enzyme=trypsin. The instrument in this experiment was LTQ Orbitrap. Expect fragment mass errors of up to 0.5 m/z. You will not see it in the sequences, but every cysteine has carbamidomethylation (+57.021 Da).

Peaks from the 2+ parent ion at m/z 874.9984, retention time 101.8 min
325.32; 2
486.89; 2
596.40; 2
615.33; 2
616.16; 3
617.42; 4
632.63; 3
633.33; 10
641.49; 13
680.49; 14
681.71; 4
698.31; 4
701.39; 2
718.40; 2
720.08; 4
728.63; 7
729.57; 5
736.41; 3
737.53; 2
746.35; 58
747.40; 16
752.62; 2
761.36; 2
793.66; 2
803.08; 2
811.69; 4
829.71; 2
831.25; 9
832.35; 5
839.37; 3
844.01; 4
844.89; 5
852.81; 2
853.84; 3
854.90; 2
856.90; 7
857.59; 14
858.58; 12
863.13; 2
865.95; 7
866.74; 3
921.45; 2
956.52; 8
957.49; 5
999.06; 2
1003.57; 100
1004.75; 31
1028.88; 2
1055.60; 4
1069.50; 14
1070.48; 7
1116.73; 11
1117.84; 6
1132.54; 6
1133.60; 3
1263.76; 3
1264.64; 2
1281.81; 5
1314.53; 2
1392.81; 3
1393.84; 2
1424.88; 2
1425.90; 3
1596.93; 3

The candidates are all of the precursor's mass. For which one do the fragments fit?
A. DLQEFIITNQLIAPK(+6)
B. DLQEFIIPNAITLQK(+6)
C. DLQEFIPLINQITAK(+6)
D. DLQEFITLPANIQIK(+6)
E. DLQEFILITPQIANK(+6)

C, DLQEFIPLINQITAK(+6).

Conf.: 99%
Fragment ions: 1003.57 [y9], 746.35 [b6], 1004.75 [y9 isotope], 747.40 [b6 isotope], 680.49 [y6], 1069.50 [b9], 1116.73 [y10], 633.33 [b5], 956.52 [b8], 1070.48 [b9 isotope], 1117.84 [y10 isotope], 957.49 [b8 isotope], 1392.81 [y12], 1263.76 [y11], 1596.93 [b14], 616.16 [b5-NH3], 632.63 [y11++], 1393.84 [y12 isotope], 615.33 [b5-H2O], 718.40 [a6], 325.32 [y3], 1424.88 [b12], 1264.64 [y11 isotope]